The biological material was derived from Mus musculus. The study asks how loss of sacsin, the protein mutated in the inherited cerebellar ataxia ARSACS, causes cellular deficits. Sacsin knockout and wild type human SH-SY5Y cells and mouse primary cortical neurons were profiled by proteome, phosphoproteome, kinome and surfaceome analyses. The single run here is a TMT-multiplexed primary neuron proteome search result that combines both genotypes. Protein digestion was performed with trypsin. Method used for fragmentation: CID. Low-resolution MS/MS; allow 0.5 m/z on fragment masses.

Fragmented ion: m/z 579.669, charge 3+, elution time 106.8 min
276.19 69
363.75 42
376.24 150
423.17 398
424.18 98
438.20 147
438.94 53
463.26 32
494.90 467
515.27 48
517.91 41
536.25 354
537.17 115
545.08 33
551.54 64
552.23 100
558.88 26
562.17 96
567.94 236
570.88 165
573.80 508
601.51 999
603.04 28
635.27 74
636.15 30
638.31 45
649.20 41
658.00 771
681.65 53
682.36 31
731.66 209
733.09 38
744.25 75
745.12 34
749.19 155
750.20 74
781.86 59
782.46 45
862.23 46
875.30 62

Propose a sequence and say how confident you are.
(tmt)-ATLTQMLNVIFTR (prob. 99%)

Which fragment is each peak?
mz,ion
276.19,y2
423.17,y3
424.18,y3 isotope
438.20,b6^2+
494.90,b7^2+
515.27,b3
536.25,y4
537.17,y4 isotope
552.23,b8^2+ or y9-H2O^2+
573.80,precursor-H2O^3+
601.51,b9^2+
635.27,y5
636.15,y5 isotope
658.00,b10^2+
731.66,b11^2+
744.25,b5
745.12,b5 isotope
749.19,y6
750.20,y6 isotope
781.86,b12^2+
875.30,b6

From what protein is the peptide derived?
Brefeldin A-inhibited guanine nucleotide-exchange protein 2 (Arfgef2, A2A5R2), residues 184 to 196.

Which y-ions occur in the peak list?
y2, y3, y4, y5 and y6.

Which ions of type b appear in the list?
b3, b5, b6, b7, b9, b10, b11 and b12.